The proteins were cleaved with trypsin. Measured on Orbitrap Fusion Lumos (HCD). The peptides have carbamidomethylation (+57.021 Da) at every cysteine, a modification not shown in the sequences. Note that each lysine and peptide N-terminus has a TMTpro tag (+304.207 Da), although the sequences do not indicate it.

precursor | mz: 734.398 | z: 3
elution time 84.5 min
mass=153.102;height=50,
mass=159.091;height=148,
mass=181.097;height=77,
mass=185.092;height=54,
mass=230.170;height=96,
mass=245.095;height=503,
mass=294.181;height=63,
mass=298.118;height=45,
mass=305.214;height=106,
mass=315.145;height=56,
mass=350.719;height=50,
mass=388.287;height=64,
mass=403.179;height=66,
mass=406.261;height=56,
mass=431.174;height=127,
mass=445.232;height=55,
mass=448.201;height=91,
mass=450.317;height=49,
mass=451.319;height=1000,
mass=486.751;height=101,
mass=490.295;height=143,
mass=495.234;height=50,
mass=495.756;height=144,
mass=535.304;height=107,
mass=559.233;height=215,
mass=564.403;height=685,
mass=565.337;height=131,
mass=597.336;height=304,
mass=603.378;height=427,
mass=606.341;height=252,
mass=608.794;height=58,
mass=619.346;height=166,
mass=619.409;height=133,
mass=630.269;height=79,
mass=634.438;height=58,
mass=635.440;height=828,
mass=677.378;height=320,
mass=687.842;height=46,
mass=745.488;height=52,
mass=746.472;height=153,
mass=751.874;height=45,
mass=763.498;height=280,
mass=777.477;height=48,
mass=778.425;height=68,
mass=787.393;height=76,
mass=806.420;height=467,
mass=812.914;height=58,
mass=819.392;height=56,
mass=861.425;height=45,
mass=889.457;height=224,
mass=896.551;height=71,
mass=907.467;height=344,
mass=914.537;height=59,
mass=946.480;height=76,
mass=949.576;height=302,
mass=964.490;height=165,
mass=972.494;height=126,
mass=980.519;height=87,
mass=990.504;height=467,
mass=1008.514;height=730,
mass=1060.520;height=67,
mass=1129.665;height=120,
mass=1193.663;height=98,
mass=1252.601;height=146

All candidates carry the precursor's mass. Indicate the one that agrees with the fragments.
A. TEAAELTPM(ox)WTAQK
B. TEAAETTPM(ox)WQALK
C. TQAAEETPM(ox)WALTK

The answer is B. In terms of matched b and y ions, the counts are 6 for A, 15 for B and 3 for C.

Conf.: 0.99
Interpreted peaks:
y1: 451.319
y3: 635.440
b7: 1008.514
y2: 564.403
internal PM(ox): 245.095
b5: 806.420
b7-H2O: 990.504
b6: 907.467
b4: 677.378
y7^2+: 597.336
y5: 949.576
y4: 763.498
b3: 606.341
b6-H2O: 889.457
internal PM(ox)WQ: 559.233
y4-NH3: 746.472
imm W: 159.091
b9: 1252.601
y7-CH4SO^2+: 565.337
internal PM(ox)W: 431.174
y7-CH4SO: 1129.665
b2: 535.304
intact tag: 305.214
y7: 1193.663
a7: 980.519
internal PM(ox)WQA: 630.269
a5: 778.425
internal AETT: 403.179
b1: 406.261
internal WQ: 315.145
y4-H2O: 745.488